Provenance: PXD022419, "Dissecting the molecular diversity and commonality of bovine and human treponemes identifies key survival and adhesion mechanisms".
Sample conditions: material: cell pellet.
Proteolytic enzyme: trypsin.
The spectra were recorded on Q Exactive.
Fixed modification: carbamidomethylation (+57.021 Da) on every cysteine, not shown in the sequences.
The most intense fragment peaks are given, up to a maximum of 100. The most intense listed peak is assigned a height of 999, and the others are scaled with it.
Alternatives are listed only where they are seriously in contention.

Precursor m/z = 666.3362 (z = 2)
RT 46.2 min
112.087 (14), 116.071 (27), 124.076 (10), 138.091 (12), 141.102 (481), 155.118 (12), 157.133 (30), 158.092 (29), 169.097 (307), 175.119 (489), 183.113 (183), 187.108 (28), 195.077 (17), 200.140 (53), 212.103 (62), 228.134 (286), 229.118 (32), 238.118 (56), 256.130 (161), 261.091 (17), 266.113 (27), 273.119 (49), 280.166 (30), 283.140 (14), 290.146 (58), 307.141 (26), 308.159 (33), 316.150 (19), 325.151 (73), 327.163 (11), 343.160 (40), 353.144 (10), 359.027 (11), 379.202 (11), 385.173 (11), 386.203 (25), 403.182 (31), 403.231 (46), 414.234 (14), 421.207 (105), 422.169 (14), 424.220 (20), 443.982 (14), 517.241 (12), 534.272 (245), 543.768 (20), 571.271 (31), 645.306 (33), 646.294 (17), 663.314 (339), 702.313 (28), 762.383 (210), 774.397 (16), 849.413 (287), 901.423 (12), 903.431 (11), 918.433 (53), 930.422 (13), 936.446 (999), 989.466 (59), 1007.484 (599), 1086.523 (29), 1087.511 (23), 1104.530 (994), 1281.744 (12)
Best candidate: INPASSVEMIDR
Est. probability: 0.99
Modified residues: none
Formula: C55H94N16O20S
Precursor error: +2.1 ppm
Bonds covered: 10 of 11
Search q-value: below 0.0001
Protein match: Ig-like domain-containing protein (TPHV1_120073, A0A0B7GQT3)
Protein positions: 321-332
Peak identities: 936.446 -> y(8), 1104.530 -> y(10), 1007.484 -> y(9), 175.119 -> y(1), 141.102 -> internal PA-CO, 663.314 -> y(5), 169.097 -> internal PA, 849.413 -> y(7), 228.134 -> b(2), 534.272 -> y(4), 762.383 -> y(6), 256.130 -> internal PAS, 212.103 -> internal NP, 989.466 -> y(9)-H2O, 290.146 -> y(2), 238.118 -> internal PAS-H2O, 200.140 -> a(2), 918.433 -> y(8)-H2O, 273.119 -> y(2)-NH3, 403.231 -> y(3), 343.160 -> internal PASS, 645.306 -> y(5)-H2O, 308.159 -> b(3)-NH3, 229.118 -> internal VE, 403.182 -> internal SSVE, 571.271 -> internal PASSVE, 1086.523 -> y(10)-H2O, 158.092 -> y(1)-NH3, 187.108 -> internal SV, 386.203 -> y(3)-NH3, 1087.511 -> y(10)-NH3, 543.768 -> y(10)-H2O²⁺, 316.150 -> internal SVE, 261.091 -> internal EM, 283.140 -> internal NPA, 112.087 -> imm. R-NH3, 517.241 -> y(4)-NH3, 379.202 -> b(4)-NH3